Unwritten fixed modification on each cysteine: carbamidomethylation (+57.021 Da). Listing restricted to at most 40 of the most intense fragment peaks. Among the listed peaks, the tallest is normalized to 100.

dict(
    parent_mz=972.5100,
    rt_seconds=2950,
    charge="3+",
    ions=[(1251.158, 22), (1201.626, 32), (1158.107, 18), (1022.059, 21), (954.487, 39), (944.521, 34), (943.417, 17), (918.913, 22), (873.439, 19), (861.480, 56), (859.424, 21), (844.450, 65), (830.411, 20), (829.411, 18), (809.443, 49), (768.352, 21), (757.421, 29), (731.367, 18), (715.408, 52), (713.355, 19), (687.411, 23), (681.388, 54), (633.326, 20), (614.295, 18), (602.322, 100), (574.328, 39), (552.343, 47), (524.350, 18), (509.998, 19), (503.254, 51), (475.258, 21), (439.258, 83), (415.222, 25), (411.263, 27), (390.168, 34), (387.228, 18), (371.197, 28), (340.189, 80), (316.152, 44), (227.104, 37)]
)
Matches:
1. SLDVVSGTDGQKYPELVLEQPLDREK	low
Precursor neutral mass: 2914.508 Da
Peak assignments: 316.152 is b3 | 387.228 is a4 | 415.222 is b4 | 757.421 is y6 | 1158.107 is y20^2 | 1201.626 is y21^2 | 1251.158 is y22^2

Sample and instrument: The sample derives from Homo sapiens. Spectra were acquired by HCD fragmentation.